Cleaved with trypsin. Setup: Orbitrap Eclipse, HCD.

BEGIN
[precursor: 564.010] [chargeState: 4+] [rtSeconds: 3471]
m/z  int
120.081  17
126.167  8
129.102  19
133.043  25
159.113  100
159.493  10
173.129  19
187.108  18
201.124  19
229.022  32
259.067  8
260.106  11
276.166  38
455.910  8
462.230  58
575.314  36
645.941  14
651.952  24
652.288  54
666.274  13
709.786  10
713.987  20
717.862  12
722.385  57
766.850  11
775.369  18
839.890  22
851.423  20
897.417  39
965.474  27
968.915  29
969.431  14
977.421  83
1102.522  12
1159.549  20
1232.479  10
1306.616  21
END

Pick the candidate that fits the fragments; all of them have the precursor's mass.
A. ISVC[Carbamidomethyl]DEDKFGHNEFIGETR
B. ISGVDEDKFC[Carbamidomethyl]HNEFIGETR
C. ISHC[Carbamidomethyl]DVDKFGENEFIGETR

ISVC[Carbamidomethyl]DEDKFGHNEFIGETR, candidate A.

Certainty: 0.99
Peak annotations: y2 276.166 | y4 462.230 | y5 575.314 | y6 722.385 | y7 851.423 | y8 965.474 | y9 1102.522 | y10 1159.549 | y11 1306.616 | y12^2+ 717.862 | y13^2+ 775.369 | y14^2+ 839.890 | y15^2+ 897.417 | y16^2+ 977.421 | y16^3+ 651.952 | y18^3+ 713.987 | b2 201.124 | y13-17^2+ 766.850 | y16-17^2+ 968.915 | a2 173.129 | internal SV-28 159.113 | internal SV 187.108 | internal VC[Carbamidomethyl] 260.106 | imm F 120.081 | imm C(cam) 133.043 | y16^3+ iso1 652.288